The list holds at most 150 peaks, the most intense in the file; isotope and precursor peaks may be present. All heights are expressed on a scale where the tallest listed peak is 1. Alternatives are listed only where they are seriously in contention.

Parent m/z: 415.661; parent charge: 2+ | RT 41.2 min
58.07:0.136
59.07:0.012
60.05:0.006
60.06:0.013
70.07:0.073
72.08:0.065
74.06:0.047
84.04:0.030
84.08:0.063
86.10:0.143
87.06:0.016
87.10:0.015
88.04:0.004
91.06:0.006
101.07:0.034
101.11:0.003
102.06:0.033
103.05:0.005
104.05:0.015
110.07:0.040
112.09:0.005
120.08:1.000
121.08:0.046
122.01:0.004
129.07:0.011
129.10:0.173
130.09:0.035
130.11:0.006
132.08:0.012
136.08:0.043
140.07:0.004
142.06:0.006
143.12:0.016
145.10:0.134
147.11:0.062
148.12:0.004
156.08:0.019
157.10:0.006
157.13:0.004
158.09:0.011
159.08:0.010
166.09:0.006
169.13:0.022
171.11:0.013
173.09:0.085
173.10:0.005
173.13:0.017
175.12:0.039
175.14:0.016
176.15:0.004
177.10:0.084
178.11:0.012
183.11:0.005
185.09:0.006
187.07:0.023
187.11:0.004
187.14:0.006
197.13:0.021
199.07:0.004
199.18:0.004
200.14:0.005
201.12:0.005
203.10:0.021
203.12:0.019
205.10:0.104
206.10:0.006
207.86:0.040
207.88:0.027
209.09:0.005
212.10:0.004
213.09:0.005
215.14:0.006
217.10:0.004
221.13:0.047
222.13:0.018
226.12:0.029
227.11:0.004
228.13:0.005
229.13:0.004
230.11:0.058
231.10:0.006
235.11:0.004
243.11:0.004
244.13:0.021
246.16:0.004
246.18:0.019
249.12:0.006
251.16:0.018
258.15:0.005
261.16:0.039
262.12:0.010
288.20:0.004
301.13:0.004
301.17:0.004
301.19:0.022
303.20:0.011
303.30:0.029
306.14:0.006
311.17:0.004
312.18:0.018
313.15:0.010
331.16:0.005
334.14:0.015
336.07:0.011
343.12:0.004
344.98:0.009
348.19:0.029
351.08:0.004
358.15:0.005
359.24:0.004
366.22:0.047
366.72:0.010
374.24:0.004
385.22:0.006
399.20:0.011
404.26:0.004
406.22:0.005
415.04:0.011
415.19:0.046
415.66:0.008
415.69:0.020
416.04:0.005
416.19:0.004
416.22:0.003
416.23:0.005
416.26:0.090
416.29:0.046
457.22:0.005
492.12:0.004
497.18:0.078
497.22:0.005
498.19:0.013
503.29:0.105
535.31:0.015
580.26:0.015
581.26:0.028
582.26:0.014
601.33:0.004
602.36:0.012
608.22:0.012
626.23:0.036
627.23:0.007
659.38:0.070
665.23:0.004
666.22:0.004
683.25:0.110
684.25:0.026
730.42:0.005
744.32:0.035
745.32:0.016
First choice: FGEC(mmts)SNK, 0.99
Elemental formula: C33H51N9O12S2; Calculated monoisotopic mass: 829.3099 Da; Observed mass: 829.307 Da
Peak assignments: S immonium at 60.05, E-H2O immonium at 84.04, K-NH3 immonium at 84.08, N immonium at 87.06, K immonium at 101.11, E immonium at 102.06, F immonium at 120.08, F immonium iso1 at 121.08, y1-H2O at 129.10, y1-NH3 at 130.09, y1-H2O iso1 at 130.11, y1 at 147.11, y1 iso1 at 148.12, internal GE-CO at 159.08, a2 at 177.10, a2 iso1 at 178.11, internal GE at 187.07, b2 at 205.10, b2 iso1 at 206.10, y2-NH3 at 244.13, y2 at 261.16, a3 at 306.14, y3-NH3 at 331.16, b3 at 334.14, internal GEC(mmts) at 336.07, y3 at 348.19, internal C(mmts)SN at 351.08, p++ at 415.66, y4 at 497.18, y4 iso1 at 498.19, y5-H2O at 608.22, y5 at 626.23, y5 iso1 at 627.23, y6-H2O at 665.23, y6-NH3 at 666.22, y6 at 683.25, y6 iso1 at 684.25

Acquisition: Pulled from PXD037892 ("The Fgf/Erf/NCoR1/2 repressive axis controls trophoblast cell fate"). Sample from Mus musculus. Recorded for this sample: strain: TSGFP trophoblast stem cell line; material: trophoblast stem cells; genotype: Tbl1x-3xFlag overexpression; treatment: PD0325901; dose: 3 µM; extract: anti-FLAG co-immunoprecipitation of nuclear extract, on-bead digest; method: Q Exactive HF. Protease used: trypsin. The experiment used HCD for fragmentation.